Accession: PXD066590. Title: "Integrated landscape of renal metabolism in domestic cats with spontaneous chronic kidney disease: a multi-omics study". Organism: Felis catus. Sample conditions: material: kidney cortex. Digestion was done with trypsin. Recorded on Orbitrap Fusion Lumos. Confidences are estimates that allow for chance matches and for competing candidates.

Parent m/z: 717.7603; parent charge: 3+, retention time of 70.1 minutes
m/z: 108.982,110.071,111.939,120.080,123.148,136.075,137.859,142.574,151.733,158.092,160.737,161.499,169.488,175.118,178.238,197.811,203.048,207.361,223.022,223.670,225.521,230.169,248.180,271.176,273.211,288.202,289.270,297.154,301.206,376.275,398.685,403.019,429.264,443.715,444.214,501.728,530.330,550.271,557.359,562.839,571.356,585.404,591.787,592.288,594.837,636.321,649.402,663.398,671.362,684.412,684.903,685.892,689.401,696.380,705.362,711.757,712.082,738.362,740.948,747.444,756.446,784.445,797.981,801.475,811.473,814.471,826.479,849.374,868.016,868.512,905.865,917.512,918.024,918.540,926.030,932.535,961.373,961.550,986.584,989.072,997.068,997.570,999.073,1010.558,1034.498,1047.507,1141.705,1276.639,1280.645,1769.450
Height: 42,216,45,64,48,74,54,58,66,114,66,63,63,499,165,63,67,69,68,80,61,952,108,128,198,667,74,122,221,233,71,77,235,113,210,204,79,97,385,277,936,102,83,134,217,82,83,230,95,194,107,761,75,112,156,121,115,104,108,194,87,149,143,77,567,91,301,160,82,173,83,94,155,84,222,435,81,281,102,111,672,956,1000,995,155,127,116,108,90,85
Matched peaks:
175.118	y1 +R
288.202	y2 +L
530.330	y4 +LE
826.479	y7 +PAQ
1010.558	y9 +PS
684.412	y10++ +K[TMT6plex]
740.948	y11++ +L
797.981	y13++ +GG
926.030	y16++ +QAG
301.206	b1 +[TMT6plex]-A
429.264	b2 +Q
671.362	b6
784.445	b7 +L
1141.705	b8 +K[TMT6plex]
571.356	b8++
663.398	b10++ +PS
747.444	b12++ +PA
811.473	b13++ +Q
868.016	b14++ +L
932.535	b15++ +E
989.072	b16++ +L
158.092	y1-NH3
271.176	y2-NH3
917.512	y16-NH3++
562.839	b8-NH3++
273.211	a1
711.757	prec-H2O+++
712.082	prec-NH3+++
297.154	PAQ internal
230.169	tag ion
Match: [TMT6plex]-AQAGGGLK[TMT6plex]PSPAQLELR [0.99]
Theoretical neutral mass: 2150.2577 Da
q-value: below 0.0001
From protein: Pyridoxal kinase (PDXK, A0ABI7XNQ4)
Position in protein: 276-292
Species: Felis catus
Order not fixed by the main ion series: A3-G4, P9-S10, P11-A12